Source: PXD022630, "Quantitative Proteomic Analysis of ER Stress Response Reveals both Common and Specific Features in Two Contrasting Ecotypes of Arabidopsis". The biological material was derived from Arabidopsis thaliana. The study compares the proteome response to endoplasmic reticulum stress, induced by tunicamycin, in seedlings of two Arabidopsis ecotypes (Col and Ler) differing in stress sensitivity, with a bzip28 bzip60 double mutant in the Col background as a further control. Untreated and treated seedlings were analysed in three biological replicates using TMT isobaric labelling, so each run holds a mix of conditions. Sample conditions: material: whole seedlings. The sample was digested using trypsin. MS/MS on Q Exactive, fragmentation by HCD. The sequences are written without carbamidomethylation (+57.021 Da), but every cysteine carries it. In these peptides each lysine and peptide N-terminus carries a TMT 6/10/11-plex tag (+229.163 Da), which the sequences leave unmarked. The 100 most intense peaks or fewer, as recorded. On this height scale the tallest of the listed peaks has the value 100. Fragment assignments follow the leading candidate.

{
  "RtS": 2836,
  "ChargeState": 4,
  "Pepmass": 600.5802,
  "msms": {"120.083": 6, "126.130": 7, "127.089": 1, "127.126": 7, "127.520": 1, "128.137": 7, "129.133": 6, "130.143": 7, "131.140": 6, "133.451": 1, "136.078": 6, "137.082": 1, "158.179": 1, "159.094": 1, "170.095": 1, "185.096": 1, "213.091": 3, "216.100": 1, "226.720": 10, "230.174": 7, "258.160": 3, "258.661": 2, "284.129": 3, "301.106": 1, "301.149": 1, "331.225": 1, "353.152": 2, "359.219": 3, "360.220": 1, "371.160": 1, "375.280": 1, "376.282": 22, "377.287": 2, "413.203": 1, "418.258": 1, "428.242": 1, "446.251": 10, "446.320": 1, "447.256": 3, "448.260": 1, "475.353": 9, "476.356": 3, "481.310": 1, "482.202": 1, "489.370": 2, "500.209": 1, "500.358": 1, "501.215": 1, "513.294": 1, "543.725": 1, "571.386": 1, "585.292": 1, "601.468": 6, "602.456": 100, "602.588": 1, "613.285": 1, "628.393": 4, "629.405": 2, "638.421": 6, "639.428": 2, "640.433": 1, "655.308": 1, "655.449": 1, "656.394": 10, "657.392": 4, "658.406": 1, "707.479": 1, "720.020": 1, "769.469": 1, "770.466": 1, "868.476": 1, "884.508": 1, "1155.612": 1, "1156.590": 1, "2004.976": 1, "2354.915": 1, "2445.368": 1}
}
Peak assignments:
y1	376.282
y2	475.353
y3	638.421
y4	769.469
b1	359.219
b2	446.251
b4	656.394
b6	868.476
b9	1155.612
b2-H2O	428.242
a1	331.225
a2	418.258
a4	628.393
int PDA	284.129
int PDAS	371.160
int PDASE	500.209
int PDASEL	613.285
immonium F	120.083
immonium Y	136.078
cleaved tag	230.174
reporter ion	126.130
reporter ion	127.126
reporter ion	128.137
reporter ion	129.133
reporter ion	130.143
reporter ion	131.140
immonium Y iso1	137.082
b1 iso1	360.220
y1 iso1	377.287
b2 iso1	447.256
b2 iso2	448.260
y2 iso1	476.356
a4 iso1	629.405
y3 iso1	639.428
y3 iso2	640.433
b4 iso1	657.392
b4 iso2	658.406
y4 iso1	770.466
Possible identities:
1. ESPIPDASELFTNMYVK - confident, 99%
PTMs: only the fixed ones
Molecular formula: C103[13C]8H173N21[15N]2O33S
Calculated mass: 2398.2496 Da
Precursor error: +17.5 ppm
Cleavages seen: 9 of 16
Observed mass: 2398.292 Da